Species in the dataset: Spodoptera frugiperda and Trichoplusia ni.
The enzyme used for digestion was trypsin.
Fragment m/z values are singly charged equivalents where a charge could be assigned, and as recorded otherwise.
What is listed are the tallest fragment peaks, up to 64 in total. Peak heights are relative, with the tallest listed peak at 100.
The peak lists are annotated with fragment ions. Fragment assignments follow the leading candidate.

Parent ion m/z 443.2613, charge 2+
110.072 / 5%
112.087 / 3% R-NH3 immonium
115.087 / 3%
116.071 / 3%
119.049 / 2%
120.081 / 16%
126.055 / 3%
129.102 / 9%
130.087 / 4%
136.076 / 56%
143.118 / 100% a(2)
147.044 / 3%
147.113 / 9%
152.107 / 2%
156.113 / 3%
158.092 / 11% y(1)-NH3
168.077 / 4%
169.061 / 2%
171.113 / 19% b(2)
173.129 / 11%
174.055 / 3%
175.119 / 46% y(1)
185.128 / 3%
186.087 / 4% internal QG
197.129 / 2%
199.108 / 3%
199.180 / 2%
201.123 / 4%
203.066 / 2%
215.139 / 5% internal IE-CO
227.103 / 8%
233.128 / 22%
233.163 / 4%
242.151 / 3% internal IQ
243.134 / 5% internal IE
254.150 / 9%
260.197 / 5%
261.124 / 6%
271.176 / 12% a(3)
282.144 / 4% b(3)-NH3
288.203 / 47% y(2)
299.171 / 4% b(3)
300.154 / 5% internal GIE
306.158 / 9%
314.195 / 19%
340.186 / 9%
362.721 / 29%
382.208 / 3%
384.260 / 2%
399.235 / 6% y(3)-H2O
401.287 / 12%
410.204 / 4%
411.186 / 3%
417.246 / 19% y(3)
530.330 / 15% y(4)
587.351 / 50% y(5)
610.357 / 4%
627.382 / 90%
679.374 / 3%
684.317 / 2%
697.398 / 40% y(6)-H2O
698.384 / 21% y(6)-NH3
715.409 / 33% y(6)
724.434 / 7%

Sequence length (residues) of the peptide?
8 amino acid residues.

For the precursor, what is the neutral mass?
By the relation M = (m/z − 1.00728) × 2, M is 884.508 Da.

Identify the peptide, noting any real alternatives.
#1 GIQGIEIR (confidence 99%)